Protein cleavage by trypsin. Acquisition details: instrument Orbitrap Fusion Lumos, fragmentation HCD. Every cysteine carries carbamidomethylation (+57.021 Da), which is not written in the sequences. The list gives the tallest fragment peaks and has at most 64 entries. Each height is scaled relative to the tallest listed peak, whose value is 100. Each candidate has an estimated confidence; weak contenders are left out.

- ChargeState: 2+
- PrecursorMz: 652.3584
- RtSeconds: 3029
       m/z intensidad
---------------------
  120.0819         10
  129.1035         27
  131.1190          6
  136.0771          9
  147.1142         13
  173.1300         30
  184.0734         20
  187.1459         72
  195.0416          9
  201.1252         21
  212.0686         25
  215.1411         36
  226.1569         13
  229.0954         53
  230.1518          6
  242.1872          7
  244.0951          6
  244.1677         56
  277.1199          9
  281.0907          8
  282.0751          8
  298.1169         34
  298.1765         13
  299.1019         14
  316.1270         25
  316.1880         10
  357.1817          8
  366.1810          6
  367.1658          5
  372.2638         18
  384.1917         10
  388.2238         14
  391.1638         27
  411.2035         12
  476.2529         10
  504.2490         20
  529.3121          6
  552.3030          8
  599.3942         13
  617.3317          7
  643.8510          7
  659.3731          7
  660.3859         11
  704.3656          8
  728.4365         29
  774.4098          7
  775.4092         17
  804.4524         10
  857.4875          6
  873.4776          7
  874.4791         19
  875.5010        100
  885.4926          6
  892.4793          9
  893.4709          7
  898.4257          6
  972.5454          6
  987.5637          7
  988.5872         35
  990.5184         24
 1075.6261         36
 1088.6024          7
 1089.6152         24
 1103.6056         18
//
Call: NNSLFENLKPK
Confidence: 99%
PTMs: none | Precursor error: +6.9 ppm | Cleavages seen: 8 of 10 | Observed mass: 1302.702 Da
Fragment ions:
imm F 120.0819
y1-H2O 129.1035
y1 147.1142
int. SL-CO 173.1300
int. SL 201.1252
b2-NH3 212.0686
y2-H2O 226.1569
b2 229.0954
int. LK 242.1872
int. EN 244.0951
y2 244.1677
int. FE 277.1199
b3-H2O 298.1169
b3-NH3 299.1019
b3 316.1270
int. ENL 357.1817
y3 372.2638
int. FEN 391.1638
b4-H2O 411.2035
int. LFEN 504.2490
y9-H2O++ 529.3121
y5 599.3942
prec-NH3++ 643.8510
y6 728.4365
y7-H2O 857.4875
y7 875.5010
y8 988.5872
y9 1075.6261